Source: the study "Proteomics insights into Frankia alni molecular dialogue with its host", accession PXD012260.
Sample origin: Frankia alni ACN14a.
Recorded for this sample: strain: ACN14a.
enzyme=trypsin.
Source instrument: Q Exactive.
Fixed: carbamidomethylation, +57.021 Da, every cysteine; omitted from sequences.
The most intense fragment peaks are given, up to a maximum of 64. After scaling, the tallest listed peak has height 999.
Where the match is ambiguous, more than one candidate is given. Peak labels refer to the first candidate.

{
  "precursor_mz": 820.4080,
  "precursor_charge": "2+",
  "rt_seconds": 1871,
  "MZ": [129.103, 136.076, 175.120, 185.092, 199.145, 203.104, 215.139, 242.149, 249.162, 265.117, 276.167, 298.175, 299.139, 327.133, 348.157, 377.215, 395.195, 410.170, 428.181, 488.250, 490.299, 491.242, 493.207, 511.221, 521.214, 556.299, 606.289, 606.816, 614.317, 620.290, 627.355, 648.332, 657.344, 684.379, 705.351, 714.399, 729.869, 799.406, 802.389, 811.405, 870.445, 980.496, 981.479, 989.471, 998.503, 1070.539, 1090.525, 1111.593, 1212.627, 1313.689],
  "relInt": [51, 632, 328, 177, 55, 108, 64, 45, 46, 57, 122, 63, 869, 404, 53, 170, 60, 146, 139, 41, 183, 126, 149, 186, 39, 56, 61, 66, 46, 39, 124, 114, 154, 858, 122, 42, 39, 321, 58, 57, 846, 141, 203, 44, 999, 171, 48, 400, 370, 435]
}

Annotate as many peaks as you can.
175.120 → y1 +R
276.167 → y2 +T
377.215 → y3 +T
490.299 → y4 +L
627.355 → y5 +H
684.379 → y6 +G
799.406 → y7 +D
870.445 → y8 +A
998.503 → y9 +Q
1111.593 → y10 +L
556.299 → y10 2+
1212.627 → y11 +T
606.816 → y11 2+
1313.689 → y12 +T
657.344 → y12 2+
327.133 → b2 +YY
428.181 → b3 +T
980.496 → y9-H2O
981.479 → y9-NH3
491.242 → y9-NH3 2+
648.332 → y12-H2O 2+
729.869 → y13-H2O 2+
410.170 → b3-H2O
511.221 → b4-H2O
299.139 → a2
811.405 → parent-H2O 2+
185.092 → int(TT-H2O)
203.104 → int(TT)
215.139 → int(TL)
242.149 → int(LQ)
265.117 → int(YT)
136.076 → Imm-Y

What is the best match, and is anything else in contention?
- YYTTLQADGHLTTR 99%